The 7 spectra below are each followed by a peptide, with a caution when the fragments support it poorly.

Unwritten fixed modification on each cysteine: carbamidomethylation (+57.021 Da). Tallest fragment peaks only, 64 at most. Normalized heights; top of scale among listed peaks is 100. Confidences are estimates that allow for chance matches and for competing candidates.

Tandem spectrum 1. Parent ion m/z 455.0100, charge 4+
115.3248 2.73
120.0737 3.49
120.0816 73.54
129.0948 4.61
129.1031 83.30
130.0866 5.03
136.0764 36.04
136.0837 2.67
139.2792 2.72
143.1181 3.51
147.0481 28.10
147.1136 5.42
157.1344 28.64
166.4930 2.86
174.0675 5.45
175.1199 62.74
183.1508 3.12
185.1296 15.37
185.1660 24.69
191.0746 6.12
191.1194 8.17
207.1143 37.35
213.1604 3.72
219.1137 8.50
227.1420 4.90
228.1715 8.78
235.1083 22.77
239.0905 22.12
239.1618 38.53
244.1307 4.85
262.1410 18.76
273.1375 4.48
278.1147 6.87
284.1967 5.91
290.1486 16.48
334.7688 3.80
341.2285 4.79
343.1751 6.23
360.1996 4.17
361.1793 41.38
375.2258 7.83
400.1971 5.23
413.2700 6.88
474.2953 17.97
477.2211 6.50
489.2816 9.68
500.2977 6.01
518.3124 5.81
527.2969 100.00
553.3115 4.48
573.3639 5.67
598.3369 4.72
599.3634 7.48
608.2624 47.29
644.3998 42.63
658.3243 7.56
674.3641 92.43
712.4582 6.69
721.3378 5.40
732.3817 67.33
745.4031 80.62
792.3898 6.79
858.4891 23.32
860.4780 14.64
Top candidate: AIRADFALVKGWKADR, probability 0.99
Mods: none | Chemical formula: C83H133N25O21 | Calculated monoisotopic mass: 1816.0108 Da | Mass error: +0.1 ppm | Explained intensity: 53% | Taxon: Homo sapiens | Order not fixed by the main ion series: A1-I2, A4-D5, G11-W12, K13-A14
Marked peaks:
115.3248 2.73 = unknown
120.0737 3.49 = unknown
120.0816 73.54 = imm(F)
129.0948 4.61 = unknown
129.1031 83.30 = unknown
130.0866 5.03 = unknown
136.0764 36.04 = unknown
136.0837 2.67 = unknown
139.2792 2.72 = unknown
143.1181 3.51 = unknown
147.0481 28.10 = unknown
147.1136 5.42 = unknown
157.1344 28.64 = a2+
166.4930 2.86 = unknown
174.0675 5.45 = unknown
175.1199 62.74 = y1+
183.1508 3.12 = unknown
185.1296 15.37 = b2+
185.1660 24.69 = internal LV-CO
191.0746 6.12 = unknown
191.1194 8.17 = internal FA-CO
207.1143 37.35 = unknown
213.1604 3.72 = internal LV
219.1137 8.50 = internal FA
227.1420 4.90 = unknown
228.1715 8.78 = internal VK
235.1083 22.77 = unknown
239.0905 22.12 = unknown
239.1618 38.53 = unknown
244.1307 4.85 = unknown
262.1410 18.76 = unknown
273.1375 4.48 = unknown
278.1147 6.87 = unknown
284.1967 5.91 = internal ALV
290.1486 16.48 = y2+
334.7688 3.80 = unknown
341.2285 4.79 = b3+
343.1751 6.23 = y3-H2O+
360.1996 4.17 = unknown
361.1793 41.38 = unknown
375.2258 7.83 = unknown
400.1971 5.23 = unknown
413.2700 6.88 = unknown
474.2953 17.97 = unknown
477.2211 6.50 = unknown
489.2816 9.68 = y4+
500.2977 6.01 = internal KGWK
518.3124 5.81 = unknown
527.2969 100.00 = b5+
553.3115 4.48 = unknown
573.3639 5.67 = unknown
598.3369 4.72 = unknown
599.3634 7.48 = unknown
608.2624 47.29 = unknown
644.3998 42.63 = unknown
658.3243 7.56 = unknown
674.3641 92.43 = b6+
712.4582 6.69 = unknown
721.3378 5.40 = unknown
732.3817 67.33 = y6+
745.4031 80.62 = b7+
792.3898 6.79 = unknown
858.4891 23.32 = b8+
860.4780 14.64 = y7+

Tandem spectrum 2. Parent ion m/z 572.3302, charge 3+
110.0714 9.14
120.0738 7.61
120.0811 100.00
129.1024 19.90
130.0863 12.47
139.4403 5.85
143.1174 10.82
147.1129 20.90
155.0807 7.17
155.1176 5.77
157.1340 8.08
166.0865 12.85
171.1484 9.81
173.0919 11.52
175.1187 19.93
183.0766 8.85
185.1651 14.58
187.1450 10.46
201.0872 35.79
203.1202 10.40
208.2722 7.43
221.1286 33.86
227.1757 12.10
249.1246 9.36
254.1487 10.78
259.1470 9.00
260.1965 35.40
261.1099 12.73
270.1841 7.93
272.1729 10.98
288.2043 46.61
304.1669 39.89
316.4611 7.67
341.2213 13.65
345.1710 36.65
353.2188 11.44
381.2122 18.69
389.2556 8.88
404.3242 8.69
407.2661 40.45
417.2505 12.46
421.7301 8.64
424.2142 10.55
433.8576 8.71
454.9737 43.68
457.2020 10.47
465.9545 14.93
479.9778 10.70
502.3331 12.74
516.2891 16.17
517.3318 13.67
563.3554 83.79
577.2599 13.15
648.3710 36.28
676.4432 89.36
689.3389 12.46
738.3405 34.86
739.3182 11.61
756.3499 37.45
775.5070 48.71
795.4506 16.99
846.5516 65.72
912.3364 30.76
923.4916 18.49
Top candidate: EAVVGENGLAVIGVFLK, probability 0.99
Mods: none | Chemical formula: C79H131N19O23 | Calculated monoisotopic mass: 1713.9665 Da | Mass error: +1.3 ppm | Explained intensity: 54% | Taxon: Homo sapiens | Order not fixed by the main ion series: E1-A2, V3-G8, G13-V14
Marked peaks:
110.0714 9.14 = unknown
120.0738 7.61 = unknown
120.0811 100.00 = imm(F)
129.1024 19.90 = y1-H2O+
130.0863 12.47 = y1-NH3+
139.4403 5.85 = unknown
143.1174 10.82 = unknown
147.1129 20.90 = y1+
155.0807 7.17 = unknown
155.1176 5.77 = unknown
157.1340 8.08 = unknown
166.0865 12.85 = unknown
171.1484 9.81 = unknown
173.0919 11.52 = a2+
175.1187 19.93 = unknown
183.0766 8.85 = b2-H2O+
185.1651 14.58 = unknown
187.1450 10.46 = unknown
201.0872 35.79 = b2+
203.1202 10.40 = unknown
208.2722 7.43 = unknown
221.1286 33.86 = unknown
227.1757 12.10 = unknown
249.1246 9.36 = unknown
254.1487 10.78 = unknown
259.1470 9.00 = unknown
260.1965 35.40 = y2+
261.1099 12.73 = unknown
270.1841 7.93 = unknown
272.1729 10.98 = unknown
288.2043 46.61 = unknown
304.1669 39.89 = internal GVF
316.4611 7.67 = unknown
341.2213 13.65 = internal GLAV
345.1710 36.65 = unknown
353.2188 11.44 = unknown
381.2122 18.69 = b4-H2O+
389.2556 8.88 = y3-H2O+
404.3242 8.69 = unknown
407.2661 40.45 = y3+
417.2505 12.46 = internal IGVF
421.7301 8.64 = unknown
424.2142 10.55 = unknown
433.8576 8.71 = unknown
454.9737 43.68 = unknown
457.2020 10.47 = unknown
465.9545 14.93 = unknown
479.9778 10.70 = unknown
502.3331 12.74 = unknown
516.2891 16.17 = unknown
517.3318 13.67 = unknown
563.3554 83.79 = y5+
577.2599 13.15 = unknown
648.3710 36.28 = unknown
676.4432 89.36 = y6+
689.3389 12.46 = unknown
738.3405 34.86 = b8-H2O+
739.3182 11.61 = b8-NH3+
756.3499 37.45 = b8+
775.5070 48.71 = y7+
795.4506 16.99 = unknown
846.5516 65.72 = y8+
912.3364 30.76 = unknown
923.4916 18.49 = unknown

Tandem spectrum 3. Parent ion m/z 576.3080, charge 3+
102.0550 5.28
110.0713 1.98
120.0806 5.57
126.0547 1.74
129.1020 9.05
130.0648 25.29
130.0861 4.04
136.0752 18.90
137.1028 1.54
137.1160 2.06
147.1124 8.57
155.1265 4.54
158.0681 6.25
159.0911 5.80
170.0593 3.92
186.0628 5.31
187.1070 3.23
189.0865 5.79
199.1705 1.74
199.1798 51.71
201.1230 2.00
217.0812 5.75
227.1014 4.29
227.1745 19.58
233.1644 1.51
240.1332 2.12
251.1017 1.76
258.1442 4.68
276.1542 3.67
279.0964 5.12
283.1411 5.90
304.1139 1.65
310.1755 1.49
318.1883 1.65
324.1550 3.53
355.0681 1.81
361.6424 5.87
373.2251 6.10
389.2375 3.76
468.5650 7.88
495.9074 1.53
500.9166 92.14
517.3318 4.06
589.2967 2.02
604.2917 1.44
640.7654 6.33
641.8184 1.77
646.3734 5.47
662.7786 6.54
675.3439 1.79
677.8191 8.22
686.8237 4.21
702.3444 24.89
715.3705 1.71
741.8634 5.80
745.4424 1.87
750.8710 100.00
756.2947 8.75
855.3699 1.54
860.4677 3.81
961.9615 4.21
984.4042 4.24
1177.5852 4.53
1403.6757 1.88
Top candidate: LLPPEWMDVEKLEK, probability 0.99
Mods: none | Chemical formula: C80H127N17O23S | Calculated monoisotopic mass: 1725.9011 Da | Mass error: +0.6 ppm | Explained intensity: 70% | Taxon: Homo sapiens | Order not fixed by the main ion series: P4-E5, W6-M7
Marked peaks:
102.0550 5.28 = imm(E)
110.0713 1.98 = unknown
120.0806 5.57 = unknown
126.0547 1.74 = unknown
129.1020 9.05 = y1-H2O+
130.0648 25.29 = unknown
130.0861 4.04 = y1-NH3+
136.0752 18.90 = unknown
137.1028 1.54 = unknown
137.1160 2.06 = unknown
147.1124 8.57 = y1+
155.1265 4.54 = unknown
158.0681 6.25 = unknown
159.0911 5.80 = imm(W)
170.0593 3.92 = unknown
186.0628 5.31 = unknown
187.1070 3.23 = unknown
189.0865 5.79 = unknown
199.1705 1.74 = unknown
199.1798 51.71 = a2+
201.1230 2.00 = unknown
217.0812 5.75 = unknown
227.1014 4.29 = internal PE
227.1745 19.58 = b2+
233.1644 1.51 = unknown
240.1332 2.12 = unknown
251.1017 1.76 = unknown
258.1442 4.68 = y2-H2O+
276.1542 3.67 = y2+
279.0964 5.12 = unknown
283.1411 5.90 = unknown
304.1139 1.65 = unknown
310.1755 1.49 = unknown
318.1883 1.65 = unknown
324.1550 3.53 = internal PPE
355.0681 1.81 = unknown
361.6424 5.87 = unknown
373.2251 6.10 = y6++
389.2375 3.76 = y3+
468.5650 7.88 = y11+++
495.9074 1.53 = unknown
500.9166 92.14 = y12+++
517.3318 4.06 = y4+
589.2967 2.02 = y9++
604.2917 1.44 = unknown
640.7654 6.33 = unknown
641.8184 1.77 = unknown
646.3734 5.47 = y5+
662.7786 6.54 = unknown
675.3439 1.79 = unknown
677.8191 8.22 = unknown
686.8237 4.21 = unknown
702.3444 24.89 = y11++
715.3705 1.71 = unknown
741.8634 5.80 = y12-H2O++
745.4424 1.87 = y6+
750.8710 100.00 = y12++
756.2947 8.75 = internal PPEWMD
855.3699 1.54 = unknown
860.4677 3.81 = y7+
961.9615 4.21 = unknown
984.4042 4.24 = unknown
1177.5852 4.53 = y9+
1403.6757 1.88 = y11+

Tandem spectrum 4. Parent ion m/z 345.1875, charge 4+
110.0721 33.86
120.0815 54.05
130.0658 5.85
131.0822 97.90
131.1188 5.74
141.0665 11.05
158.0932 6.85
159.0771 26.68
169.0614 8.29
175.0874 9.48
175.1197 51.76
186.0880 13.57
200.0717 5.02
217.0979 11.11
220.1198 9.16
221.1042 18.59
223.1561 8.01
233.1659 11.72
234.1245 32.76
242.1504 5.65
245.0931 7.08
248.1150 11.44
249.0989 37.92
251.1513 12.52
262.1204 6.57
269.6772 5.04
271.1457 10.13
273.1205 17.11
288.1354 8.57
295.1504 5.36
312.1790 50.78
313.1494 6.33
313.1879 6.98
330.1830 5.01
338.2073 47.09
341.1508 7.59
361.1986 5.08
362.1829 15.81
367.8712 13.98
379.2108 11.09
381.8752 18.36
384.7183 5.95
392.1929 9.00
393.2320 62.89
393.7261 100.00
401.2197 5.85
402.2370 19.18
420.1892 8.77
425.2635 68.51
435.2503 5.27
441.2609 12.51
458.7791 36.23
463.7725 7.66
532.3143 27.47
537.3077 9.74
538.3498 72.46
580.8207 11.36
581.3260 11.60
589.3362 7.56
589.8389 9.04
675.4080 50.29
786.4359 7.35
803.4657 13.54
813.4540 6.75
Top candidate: (+42.01)-SANFLQHLLHR, probability 0.90
Mods: acetylation on the N-terminus | Chemical formula: C62H96N20O16 | Calculated monoisotopic mass: 1376.7313 Da | Mass error: -7.5 ppm | Explained intensity: 60% | Taxon: Homo sapiens | Order not fixed by the main ion series: S1-A2
Marked peaks:
110.0721 33.86 = imm(H)
120.0815 54.05 = imm(F)
130.0658 5.85 = unknown
131.0822 97.90 = unknown
131.1188 5.74 = unknown
141.0665 11.05 = unknown
158.0932 6.85 = y1-NH3+
159.0771 26.68 = unknown
169.0614 8.29 = unknown
175.0874 9.48 = unknown
175.1197 51.76 = y1+
186.0880 13.57 = internal AN
200.0717 5.02 = unknown
217.0979 11.11 = unknown
220.1198 9.16 = unknown
221.1042 18.59 = unknown
223.1561 8.01 = internal HL-CO
233.1659 11.72 = unknown
234.1245 32.76 = internal NF-CO
242.1504 5.65 = internal LQ
245.0931 7.08 = unknown
248.1150 11.44 = unknown
249.0989 37.92 = unknown
251.1513 12.52 = internal HL
262.1204 6.57 = internal NF
269.6772 5.04 = y4++
271.1457 10.13 = unknown
273.1205 17.11 = unknown
288.1354 8.57 = unknown
295.1504 5.36 = y2-NH3+
312.1790 50.78 = y2+
313.1494 6.33 = unknown
313.1879 6.98 = unknown
330.1830 5.01 = unknown
338.2073 47.09 = y5++
341.1508 7.59 = unknown
361.1986 5.08 = unknown
362.1829 15.81 = unknown
367.8712 13.98 = unknown
379.2108 11.09 = internal LQH
381.8752 18.36 = unknown
384.7183 5.95 = unknown
392.1929 9.00 = unknown
393.2320 62.89 = unknown
393.7261 100.00 = y6-NH3++
401.2197 5.85 = unknown
402.2370 19.18 = y6++
420.1892 8.77 = unknown
425.2635 68.51 = y3+
435.2503 5.27 = unknown
441.2609 12.51 = unknown
458.7791 36.23 = y7++
463.7725 7.66 = unknown
532.3143 27.47 = y8++
537.3077 9.74 = unknown
538.3498 72.46 = y4+
580.8207 11.36 = y9-NH3++
581.3260 11.60 = y9-NH3++ iso1
589.3362 7.56 = y9++
589.8389 9.04 = y9++ iso1
675.4080 50.29 = y5+
786.4359 7.35 = y6-NH3+
803.4657 13.54 = y6+
813.4540 6.75 = unknown

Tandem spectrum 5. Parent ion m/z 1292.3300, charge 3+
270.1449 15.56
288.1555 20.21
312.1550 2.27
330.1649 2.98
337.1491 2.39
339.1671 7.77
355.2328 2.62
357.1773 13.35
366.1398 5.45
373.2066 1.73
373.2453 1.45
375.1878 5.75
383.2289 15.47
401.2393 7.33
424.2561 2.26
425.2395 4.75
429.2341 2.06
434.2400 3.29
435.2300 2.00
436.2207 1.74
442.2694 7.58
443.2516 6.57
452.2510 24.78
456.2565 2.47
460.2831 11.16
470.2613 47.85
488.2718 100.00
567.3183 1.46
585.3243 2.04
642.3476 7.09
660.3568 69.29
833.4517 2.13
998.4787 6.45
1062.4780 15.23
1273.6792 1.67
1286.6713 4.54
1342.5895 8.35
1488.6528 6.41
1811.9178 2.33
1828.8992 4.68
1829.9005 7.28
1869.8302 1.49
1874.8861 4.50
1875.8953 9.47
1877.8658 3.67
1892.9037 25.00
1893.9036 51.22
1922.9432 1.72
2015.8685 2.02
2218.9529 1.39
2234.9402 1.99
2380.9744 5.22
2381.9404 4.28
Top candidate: PADVSPTSPQPEGLLVLQQVGDYCFLPGLGPGPLSLR, probability 0.60 or FDDGGLLQTETTLGLSSYQQKSISLYRGNCRPIR at M+1, probability 0.05 or something else, probability 0.35
Another sequence also explains some of the peaks.
Marked peaks under the best match:
270.1449 15.56 = unknown
288.1555 20.21 = unknown
312.1550 2.27 = unknown
330.1649 2.98 = unknown
337.1491 2.39 = unknown
339.1671 7.77 = unknown
355.2328 2.62 = unknown
357.1773 13.35 = unknown
366.1398 5.45 = unknown
373.2066 1.73 = unknown
373.2453 1.45 = unknown
375.1878 5.75 = unknown
383.2289 15.47 = unknown
401.2393 7.33 = unknown
424.2561 2.26 = unknown
425.2395 4.75 = unknown
429.2341 2.06 = unknown
434.2400 3.29 = unknown
435.2300 2.00 = unknown
436.2207 1.74 = unknown
442.2694 7.58 = unknown
443.2516 6.57 = unknown
452.2510 24.78 = unknown
456.2565 2.47 = unknown
460.2831 11.16 = unknown
470.2613 47.85 = unknown
488.2718 100.00 = unknown
567.3183 1.46 = unknown
585.3243 2.04 = unknown
642.3476 7.09 = unknown
660.3568 69.29 = unknown
833.4517 2.13 = unknown
998.4787 6.45 = unknown
1062.4780 15.23 = unknown
1273.6792 1.67 = unknown
1286.6713 4.54 = precursor-NH3+++
1342.5895 8.35 = unknown
1488.6528 6.41 = unknown
1811.9178 2.33 = b18-H2O+
1828.8992 4.68 = unknown
1829.9005 7.28 = unknown
1869.8302 1.49 = unknown
1874.8861 4.50 = unknown
1875.8953 9.47 = unknown
1877.8658 3.67 = unknown
1892.9037 25.00 = unknown
1893.9036 51.22 = unknown
1922.9432 1.72 = unknown
2015.8685 2.02 = unknown
2218.9529 1.39 = unknown
2234.9402 1.99 = unknown
2380.9744 5.22 = unknown
2381.9404 4.28 = unknown

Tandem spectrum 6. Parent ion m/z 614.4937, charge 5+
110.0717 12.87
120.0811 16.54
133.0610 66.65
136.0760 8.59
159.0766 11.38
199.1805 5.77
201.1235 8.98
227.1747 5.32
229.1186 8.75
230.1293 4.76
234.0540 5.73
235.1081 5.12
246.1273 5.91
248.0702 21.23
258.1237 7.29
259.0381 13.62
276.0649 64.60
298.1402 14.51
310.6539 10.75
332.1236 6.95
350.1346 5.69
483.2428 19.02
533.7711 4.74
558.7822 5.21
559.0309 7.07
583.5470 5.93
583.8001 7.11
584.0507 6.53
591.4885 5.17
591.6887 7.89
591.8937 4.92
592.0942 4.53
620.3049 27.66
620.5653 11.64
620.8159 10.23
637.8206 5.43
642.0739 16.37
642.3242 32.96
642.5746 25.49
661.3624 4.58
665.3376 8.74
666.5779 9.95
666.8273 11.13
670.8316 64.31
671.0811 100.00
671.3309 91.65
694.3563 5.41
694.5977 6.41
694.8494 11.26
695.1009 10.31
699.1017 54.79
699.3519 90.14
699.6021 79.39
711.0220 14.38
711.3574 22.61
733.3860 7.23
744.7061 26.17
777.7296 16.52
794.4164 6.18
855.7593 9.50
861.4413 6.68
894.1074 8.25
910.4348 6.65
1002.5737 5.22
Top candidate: DCIDSFVTHCVRPFCSLIQIHGHNR, probability 0.90
Mods: only the fixed ones | Chemical formula: C131H202N42O38S3 | Calculated monoisotopic mass: 3067.4327 Da | Mass error: -0.2 ppm | Explained intensity: 27% | Taxon: Homo sapiens | Order not fixed by the main ion series: S5-F6, C10-I18, G22-R25
Marked peaks:
110.0717 12.87 = imm(H)
120.0811 16.54 = imm(F)
133.0610 66.65 = unknown
136.0760 8.59 = unknown
159.0766 11.38 = unknown
199.1805 5.77 = unknown
201.1235 8.98 = unknown
227.1747 5.32 = unknown
229.1186 8.75 = unknown
230.1293 4.76 = unknown
234.0540 5.73 = unknown
235.1081 5.12 = unknown
246.1273 5.91 = unknown
248.0702 21.23 = a2+
258.1237 7.29 = unknown
259.0381 13.62 = unknown
276.0649 64.60 = b2+
298.1402 14.51 = unknown
310.6539 10.75 = y5++
332.1236 6.95 = internal DSF-H2O
350.1346 5.69 = internal DSF
483.2428 19.02 = y4+
533.7711 4.74 = unknown
558.7822 5.21 = unknown
559.0309 7.07 = unknown
583.5470 5.93 = unknown
583.8001 7.11 = unknown
584.0507 6.53 = unknown
591.4885 5.17 = y24^5
591.6887 7.89 = y24^5 iso1
591.8937 4.92 = y24^5 iso2
592.0942 4.53 = y24^5 iso3
620.3049 27.66 = y5+
620.5653 11.64 = unknown
620.8159 10.23 = unknown
637.8206 5.43 = unknown
642.0739 16.37 = unknown
642.3242 32.96 = unknown
642.5746 25.49 = unknown
661.3624 4.58 = unknown
665.3376 8.74 = y16+++
666.5779 9.95 = unknown
666.8273 11.13 = unknown
670.8316 64.31 = unknown
671.0811 100.00 = unknown
671.3309 91.65 = unknown
694.3563 5.41 = unknown
694.5977 6.41 = unknown
694.8494 11.26 = unknown
695.1009 10.31 = unknown
699.1017 54.79 = unknown
699.3519 90.14 = unknown
699.6021 79.39 = unknown
711.0220 14.38 = y17+++
711.3574 22.61 = y17+++ iso1
733.3860 7.23 = y6+
744.7061 26.17 = y18+++
777.7296 16.52 = y19+++
794.4164 6.18 = unknown
855.7593 9.50 = y21+++
861.4413 6.68 = y7+
894.1074 8.25 = y22+++
910.4348 6.65 = unknown
1002.5737 5.22 = unknown

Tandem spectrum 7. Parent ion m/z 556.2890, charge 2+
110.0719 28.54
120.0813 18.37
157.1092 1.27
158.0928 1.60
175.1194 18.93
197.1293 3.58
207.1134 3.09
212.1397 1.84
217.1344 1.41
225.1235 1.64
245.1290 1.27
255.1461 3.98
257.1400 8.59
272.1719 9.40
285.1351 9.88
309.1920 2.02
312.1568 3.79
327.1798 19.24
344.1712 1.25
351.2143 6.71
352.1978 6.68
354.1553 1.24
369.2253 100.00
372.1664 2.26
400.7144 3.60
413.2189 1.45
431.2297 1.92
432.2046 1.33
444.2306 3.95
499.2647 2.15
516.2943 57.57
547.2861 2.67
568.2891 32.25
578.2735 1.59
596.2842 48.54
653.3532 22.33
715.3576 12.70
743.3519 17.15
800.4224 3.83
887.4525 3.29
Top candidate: (-17.03)-QLSFHFPPR, probability 0.99
Mods: cyclisation to pyroglutamate on the N-terminus | Chemical formula: C54H74N14O12 | Calculated monoisotopic mass: 1110.5611 Da | Mass error: +2.1 ppm | Explained intensity: 98% | Taxon: Homo sapiens | Order not fixed by the main ion series: Q1-L2
Marked peaks:
110.0719 28.54 = imm(H)
120.0813 18.37 = imm(F)
157.1092 1.27 = y1-H2O+
158.0928 1.60 = y1-NH3+
175.1194 18.93 = y1+
197.1293 3.58 = a2+
207.1134 3.09 = b2-H2O+
212.1397 1.84 = unknown
217.1344 1.41 = internal FP-CO
225.1235 1.64 = b2+
245.1290 1.27 = internal FP
255.1461 3.98 = y2-NH3+
257.1400 8.59 = internal FH-CO
272.1719 9.40 = y2+
285.1351 9.88 = internal FH
309.1920 2.02 = unknown
312.1568 3.79 = b3+
327.1798 19.24 = y5++
344.1712 1.25 = unknown
351.2143 6.71 = y3-H2O+
352.1978 6.68 = y3-NH3+
354.1553 1.24 = internal SFH-H2O
369.2253 100.00 = y3+
372.1664 2.26 = internal SFH
400.7144 3.60 = y6++
413.2189 1.45 = unknown
431.2297 1.92 = unknown
432.2046 1.33 = internal FHF
444.2306 3.95 = y7++
499.2647 2.15 = y4-NH3+
516.2943 57.57 = y4+
547.2861 2.67 = precursor-H2O++
568.2891 32.25 = a5+
578.2735 1.59 = b5-H2O+
596.2842 48.54 = b5+
653.3532 22.33 = y5+
715.3576 12.70 = a6+
743.3519 17.15 = b6+
800.4224 3.83 = y6+
887.4525 3.29 = y7+

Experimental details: The sample is from Homo sapiens. Cleavage enzyme: trypsin. Ion dissociation was performed by HCD.